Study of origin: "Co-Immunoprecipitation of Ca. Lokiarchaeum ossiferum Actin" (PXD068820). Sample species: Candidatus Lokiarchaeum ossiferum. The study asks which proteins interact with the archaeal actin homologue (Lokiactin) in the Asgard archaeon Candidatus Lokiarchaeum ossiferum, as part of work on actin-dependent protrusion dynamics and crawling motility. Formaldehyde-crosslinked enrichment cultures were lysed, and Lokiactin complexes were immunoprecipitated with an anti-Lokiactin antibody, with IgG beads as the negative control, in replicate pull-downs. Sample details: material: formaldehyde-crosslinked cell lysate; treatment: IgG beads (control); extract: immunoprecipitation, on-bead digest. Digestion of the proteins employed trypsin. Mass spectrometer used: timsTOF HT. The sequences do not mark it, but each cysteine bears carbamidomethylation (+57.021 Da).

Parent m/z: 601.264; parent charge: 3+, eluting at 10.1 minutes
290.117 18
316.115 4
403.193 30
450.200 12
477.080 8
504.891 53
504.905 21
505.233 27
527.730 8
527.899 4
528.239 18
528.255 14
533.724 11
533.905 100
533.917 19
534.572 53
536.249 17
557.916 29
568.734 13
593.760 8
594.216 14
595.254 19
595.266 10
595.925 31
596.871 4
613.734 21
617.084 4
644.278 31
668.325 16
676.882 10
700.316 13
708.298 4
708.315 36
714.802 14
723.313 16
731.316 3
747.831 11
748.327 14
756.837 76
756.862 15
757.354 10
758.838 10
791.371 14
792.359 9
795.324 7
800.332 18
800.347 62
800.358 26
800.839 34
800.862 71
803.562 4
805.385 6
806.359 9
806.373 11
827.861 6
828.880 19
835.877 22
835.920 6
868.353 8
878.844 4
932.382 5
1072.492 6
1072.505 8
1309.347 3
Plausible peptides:
- MASPQTDHEHHNQNR, 0.99
Modifications: none
Chemical formula: C71H108N28O26S
Share of listed intensity explained: 37%
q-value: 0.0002
Protein match: ATP-NAD kinase (NEF87_003580, A0ABY6HUV0)
Protein positions: 217-231
Species: Candidatus Lokiarchaeum
Residues whose order the peaks leave open: H11-R15
Ions assigned:
b3+ 290.117
y6++ 403.193
y8-NH3++ 527.730
y13+++ 533.905
y8++ 536.249
y9++ 593.760
precursor-H2O+++ 595.266
y10++ 644.278
y5+ 668.325
int PQTDHE 708.298
y11++ 708.315
b7+ 731.316
y12-H2O++ 747.831
y12-NH3++ 748.327
y12++ 756.837
y13++ 800.358
y6+ 805.385
y14++ 835.877
b8+ 868.353